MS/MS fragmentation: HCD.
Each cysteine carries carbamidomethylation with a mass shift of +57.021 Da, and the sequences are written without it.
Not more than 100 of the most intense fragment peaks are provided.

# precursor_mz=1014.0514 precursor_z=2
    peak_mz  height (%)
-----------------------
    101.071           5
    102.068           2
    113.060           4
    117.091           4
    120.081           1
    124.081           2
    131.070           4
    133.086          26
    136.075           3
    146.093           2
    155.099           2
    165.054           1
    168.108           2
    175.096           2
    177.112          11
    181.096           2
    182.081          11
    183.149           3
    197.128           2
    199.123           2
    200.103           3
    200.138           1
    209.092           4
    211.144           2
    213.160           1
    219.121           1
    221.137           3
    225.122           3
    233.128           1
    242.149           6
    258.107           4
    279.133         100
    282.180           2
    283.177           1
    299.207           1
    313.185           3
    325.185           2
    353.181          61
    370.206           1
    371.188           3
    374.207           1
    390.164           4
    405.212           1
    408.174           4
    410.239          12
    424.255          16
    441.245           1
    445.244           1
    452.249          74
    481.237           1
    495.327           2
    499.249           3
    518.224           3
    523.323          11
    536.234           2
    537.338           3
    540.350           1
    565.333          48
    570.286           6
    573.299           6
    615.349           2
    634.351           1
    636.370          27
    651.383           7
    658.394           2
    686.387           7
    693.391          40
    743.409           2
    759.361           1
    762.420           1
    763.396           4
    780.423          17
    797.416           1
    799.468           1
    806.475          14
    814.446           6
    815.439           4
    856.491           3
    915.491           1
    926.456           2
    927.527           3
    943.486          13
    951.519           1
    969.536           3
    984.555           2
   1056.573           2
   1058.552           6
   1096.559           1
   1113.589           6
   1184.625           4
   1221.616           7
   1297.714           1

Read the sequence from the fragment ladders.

The precursor ion at m/z 1014.0514 carries charge 2+, so its neutral mass is 2026.088 Da.

y series, read from the C-terminus, beginning at water plus a proton (19.018):
y1 182.081: +163.063 = Y
y2 279.133: +97.052 = P
y3 408.174: +129.041 = E
y4 536.234: +128.060 = Q
y 1058.552: +522.318 = an open gap
y 1221.616: +163.064 = Y
Taking the last y ion from MH+ leaves 805.48 = an open gap

b series, N-terminal residue first, counted from a proton (1.007):
b 225.122: +224.115 = an open gap
b 353.181: +128.059 = Q
b 452.249: +99.068 = V
b 565.333: +113.084 = L/I
b 636.370: +71.037 = A
b 693.391: +57.021 = G
b 806.475: +113.084 = L/I
b 969.536: +163.061 = Y

These steps get as far as <224.115>QVLAGLY<522.318>QEPY, leaving the gaps open. I and L are not distinguished.

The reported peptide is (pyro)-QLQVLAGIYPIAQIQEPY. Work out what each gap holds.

224.115 = (pyro)-QL (calculated 224.116)
522.318 = PIAQI (calculated 522.317)
Calculated mass 2026.078 Da; observed 2026.088 Da.

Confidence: 99%
Annotated peaks: 101.071 = imm(Q), 136.075 = imm(Y), 182.081 = y1, 183.149 = int. PI-CO, 197.128 = a2, 200.103 = int. AQ, 211.144 = int. PI, 213.160 = int. VL, 225.122 = b2, 242.149 = int. LQ, 258.107 = int. QE, 279.133 = y2, 282.180 = int. PIA, 313.185 = int. IAQ, 325.185 = a3, 353.181 = b3, 370.206 = int. QIQ, 374.207 = int. IYP, 390.164 = y3-H2O, 405.212 = int. AGIY, 408.174 = y3, 410.239 = int. PIAQ, 424.255 = a4, 441.245 = int. AQIQ, 445.244 = int. YPIA, 452.249 = b4, 499.249 = int. QIQE, 518.224 = y4-H2O, 523.323 = int. PIAQI, 536.234 = y4, 537.338 = a5, 565.333 = b5, 636.370 = b6, 651.383 = int. PIAQIQ, 693.391 = b7, 759.361 = y6-H2O, 806.475 = b8, 943.486 = y8-H2O, 951.519 = b9-H2O, 969.536 = b9, 1058.552 = y9, 1221.616 = y10